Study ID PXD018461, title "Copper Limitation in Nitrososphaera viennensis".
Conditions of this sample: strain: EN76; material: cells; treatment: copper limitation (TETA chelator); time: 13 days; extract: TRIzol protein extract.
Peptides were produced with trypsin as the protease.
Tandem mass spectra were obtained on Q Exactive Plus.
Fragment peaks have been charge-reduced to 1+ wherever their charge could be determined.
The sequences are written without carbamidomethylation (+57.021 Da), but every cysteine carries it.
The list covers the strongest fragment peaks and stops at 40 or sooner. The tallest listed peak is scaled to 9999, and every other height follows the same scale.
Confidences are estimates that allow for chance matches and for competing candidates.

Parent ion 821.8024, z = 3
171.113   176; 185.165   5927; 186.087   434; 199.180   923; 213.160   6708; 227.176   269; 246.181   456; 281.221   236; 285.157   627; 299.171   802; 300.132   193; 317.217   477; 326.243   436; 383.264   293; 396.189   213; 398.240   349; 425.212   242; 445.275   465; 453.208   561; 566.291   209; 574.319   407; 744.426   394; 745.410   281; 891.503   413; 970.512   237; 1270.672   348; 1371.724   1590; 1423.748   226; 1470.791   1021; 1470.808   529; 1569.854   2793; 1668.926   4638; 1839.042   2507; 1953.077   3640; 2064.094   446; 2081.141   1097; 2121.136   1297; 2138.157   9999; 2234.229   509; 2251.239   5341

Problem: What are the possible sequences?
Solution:
1. VLIGQNGIVVVTGRSPEGIEQAVK, probability 0.99

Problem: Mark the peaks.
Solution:
  2138.157 y21
  213.160 b2
  185.165 a2
  2251.239 y22
  1668.926 y16
  1953.077 y19
  1569.854 y15
  1839.042 y18
  1371.724 y13
  2121.136 y21-NH3
  2081.141 y20
  1470.791 y14
  199.180 int. LI-CO
  299.171 int. IGQ
  285.157 int. NGI
  2234.229 y22-NH3
  317.217 y3
  445.275 y4
  246.181 y2
  2064.094 y20-NH3
  326.243 b3
  186.087 int. GQ
  891.503 y17++
  574.319 y5
  744.426 y7
  1270.672 y12
  383.264 b4
  227.176 int. LI
  970.512 y9
  300.132 int. GQN
  171.113 int. IG

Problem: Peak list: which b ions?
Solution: b2, b3 and b4.

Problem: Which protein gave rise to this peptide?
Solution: Exosome complex RNA-binding protein (ecr, A0A060HLZ5), residues 121 to 144.

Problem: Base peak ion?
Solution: The m/z 2138.157 peak is y21, meaning the last 21 residues (GQNGIVVVTGRSPEGIEQAVK), charge 1+.

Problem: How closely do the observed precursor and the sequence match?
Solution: A theoretical m/z of 821.8025 puts the error at -0.1 ppm.